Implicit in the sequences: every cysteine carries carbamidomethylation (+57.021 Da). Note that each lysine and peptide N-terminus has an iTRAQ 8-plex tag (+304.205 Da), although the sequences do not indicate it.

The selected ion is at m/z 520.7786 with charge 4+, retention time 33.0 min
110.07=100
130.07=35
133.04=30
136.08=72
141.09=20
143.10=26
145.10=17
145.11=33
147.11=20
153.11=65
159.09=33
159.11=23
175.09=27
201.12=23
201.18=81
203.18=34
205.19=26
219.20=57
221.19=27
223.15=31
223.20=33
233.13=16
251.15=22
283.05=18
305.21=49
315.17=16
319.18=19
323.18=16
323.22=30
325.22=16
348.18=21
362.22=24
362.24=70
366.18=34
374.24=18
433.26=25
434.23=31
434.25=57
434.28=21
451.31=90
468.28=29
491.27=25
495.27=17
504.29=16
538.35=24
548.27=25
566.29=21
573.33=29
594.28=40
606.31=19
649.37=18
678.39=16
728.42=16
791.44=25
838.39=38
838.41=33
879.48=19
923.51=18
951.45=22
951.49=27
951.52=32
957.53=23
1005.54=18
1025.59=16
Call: ECPFLHIDPESK
Probability: 99%
Elemental formula: C79[13C]14H146N22[15N]2O27S | Calculated mass: 2079.0920 Da | Precursor mass error: -3.2 ppm | Intensity explained: 27% | Bonds covered: 7 of 11 | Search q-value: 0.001 | Protein: Cleavage and polyadenylation specificity factor subunit 4 (CPSF4, A0ABI7WCF3) | Species: Felis catus | Neutral mass: 2079.085 Da
Peaks accounted for:
* 451.31 = y1
* 538.35 = y2
* 879.48 = y5
* 434.25 = b1
* 594.28 = b2
* 838.41 = b4
* 951.49 = b5
* 649.37 = y3-H2O
* 566.29 = a2
* 366.18 = HID internal
* 110.07 = Imm-H
* 133.04 = Imm-C(cam)
* 305.21 = whole tag

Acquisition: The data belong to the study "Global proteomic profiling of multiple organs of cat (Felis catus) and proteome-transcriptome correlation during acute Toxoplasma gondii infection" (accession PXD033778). This sample is of Felis catus origin. Conditions of this sample: time: 7 days post-infection. Cleavage enzyme: trypsin. Which instrument? TripleTOF 5600.